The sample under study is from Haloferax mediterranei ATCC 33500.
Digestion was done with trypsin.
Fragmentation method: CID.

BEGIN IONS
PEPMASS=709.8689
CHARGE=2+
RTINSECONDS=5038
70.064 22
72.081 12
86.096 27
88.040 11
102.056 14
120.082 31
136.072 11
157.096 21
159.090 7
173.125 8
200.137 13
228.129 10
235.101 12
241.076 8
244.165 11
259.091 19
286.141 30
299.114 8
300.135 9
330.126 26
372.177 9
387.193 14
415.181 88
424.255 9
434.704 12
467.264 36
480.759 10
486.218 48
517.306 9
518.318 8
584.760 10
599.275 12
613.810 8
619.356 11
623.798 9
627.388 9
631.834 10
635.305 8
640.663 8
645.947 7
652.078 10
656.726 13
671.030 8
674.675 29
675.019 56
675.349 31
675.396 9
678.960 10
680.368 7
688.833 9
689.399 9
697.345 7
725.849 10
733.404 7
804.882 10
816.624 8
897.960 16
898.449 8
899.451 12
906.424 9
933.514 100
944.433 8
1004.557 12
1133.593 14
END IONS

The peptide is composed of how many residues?
Residues: 12.

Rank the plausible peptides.
1) (carb)-IEEAPFATLTQR: 90%

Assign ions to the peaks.
517.306,y4
689.399,y6
933.514,y8
467.264,y8++
1004.557,y9
1133.593,y10
631.834,y11++
157.096,b1
286.141,b2
415.181,b3
486.218,b4
387.193,a3
259.091,EE internal
70.064,P immonium
86.096,L/I immonium
102.056,E immonium
120.082,F immonium

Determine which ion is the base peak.
mz=933.514; ion=y8; description=the last 8 residues (PFATLTQR), charge 1+

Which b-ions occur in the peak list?
b1, b2, b3 and b4.

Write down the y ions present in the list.
y4, y6, y8, y9, y10 and y11.

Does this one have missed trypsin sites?
Missed cleavages: none.